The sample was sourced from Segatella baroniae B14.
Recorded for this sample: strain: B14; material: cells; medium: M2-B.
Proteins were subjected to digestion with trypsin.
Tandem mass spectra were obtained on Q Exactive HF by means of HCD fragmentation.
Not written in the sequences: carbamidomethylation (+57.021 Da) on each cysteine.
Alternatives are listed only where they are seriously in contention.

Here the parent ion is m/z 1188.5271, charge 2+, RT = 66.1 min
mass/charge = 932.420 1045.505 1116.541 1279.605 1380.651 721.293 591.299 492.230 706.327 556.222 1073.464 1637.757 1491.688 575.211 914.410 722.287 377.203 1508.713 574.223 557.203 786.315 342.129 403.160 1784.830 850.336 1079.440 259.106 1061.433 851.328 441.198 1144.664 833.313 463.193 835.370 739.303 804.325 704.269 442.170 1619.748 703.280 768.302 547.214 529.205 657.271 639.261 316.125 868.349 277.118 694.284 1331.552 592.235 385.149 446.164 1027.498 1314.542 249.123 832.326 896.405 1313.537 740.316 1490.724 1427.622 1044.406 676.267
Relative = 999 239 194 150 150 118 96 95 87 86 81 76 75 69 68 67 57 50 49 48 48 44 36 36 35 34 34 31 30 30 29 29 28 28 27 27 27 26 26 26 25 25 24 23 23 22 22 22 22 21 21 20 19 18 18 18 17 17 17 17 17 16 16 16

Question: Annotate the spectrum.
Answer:
932.420	y8
1045.505	y9
1116.541	y10
1279.605	y11
1380.651	y12
721.293	b7-H2O
591.299	y5
492.230	y4
706.327	y6
556.222	int PEDVD
1637.757	y14
1491.688	y13-NH3
575.211	b6-NH3
914.410	y8-H2O
377.203	y3
1508.713	y13
574.223	b6-H2O
342.129	int PED
403.160	b4-H2O
1784.830	y15
850.336	b8-H2O
1079.440	b10-H2O
259.106	b2-H2O
851.328	b8-NH3
441.198	int PEDV
835.370	y7
739.303	b7
1619.748	y14-H2O
657.271	int PEDVDT
316.125	b3-H2O
868.349	b8
277.118	b2
1331.552	b12
592.235	b6
1027.498	y9-H2O
1314.542	b12-H2O 13C
249.123	a2
1313.537	b12-H2O
1427.622	b13-NH3

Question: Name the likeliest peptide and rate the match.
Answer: EFGSGNFEQTYALPEDVDTEK - 0.99

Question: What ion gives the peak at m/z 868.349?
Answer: It is b8 at m/z 868.349: the first 8 residues (EFGSGNFE), charge 1+.

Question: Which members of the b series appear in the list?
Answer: b2, b6, b7, b8 and b12.